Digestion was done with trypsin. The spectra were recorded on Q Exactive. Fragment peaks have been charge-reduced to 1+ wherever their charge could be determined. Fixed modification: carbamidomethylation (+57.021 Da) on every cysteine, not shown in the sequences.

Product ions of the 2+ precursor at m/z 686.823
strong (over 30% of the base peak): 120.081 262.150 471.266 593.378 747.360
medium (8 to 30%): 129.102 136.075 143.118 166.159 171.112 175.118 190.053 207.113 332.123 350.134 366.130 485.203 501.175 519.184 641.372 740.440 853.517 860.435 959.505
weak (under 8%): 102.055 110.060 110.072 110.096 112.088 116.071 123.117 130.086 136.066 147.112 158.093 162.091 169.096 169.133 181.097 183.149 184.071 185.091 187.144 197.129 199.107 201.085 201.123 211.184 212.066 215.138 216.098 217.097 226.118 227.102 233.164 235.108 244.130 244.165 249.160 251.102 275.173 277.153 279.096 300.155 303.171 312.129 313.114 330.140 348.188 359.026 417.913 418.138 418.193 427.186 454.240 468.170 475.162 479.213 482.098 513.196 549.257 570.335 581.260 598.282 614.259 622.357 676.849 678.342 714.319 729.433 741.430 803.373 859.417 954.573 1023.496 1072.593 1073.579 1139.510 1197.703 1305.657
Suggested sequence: FSDYLPTATDSR
Assignment confidence: 99%
PTMs: none; Intensity explained: 41%; Neutral mass: 1371.631 Da; Residues the ladder does not order: F1-S2, P6-T7, A8-D10
Annotated peaks:
immonium R-NH3 112.088
immonium F 120.081
immonium Y 136.075
y1-NH3 158.093
y1 175.118
a2 207.113
b2-H2O 217.097
b2 235.108
y2 262.150
b3-H2O 332.123
b3 350.134
internal SDY 366.130
internal SDYL 479.213
a4 485.203
b4 513.196
y5 549.257
y7 747.360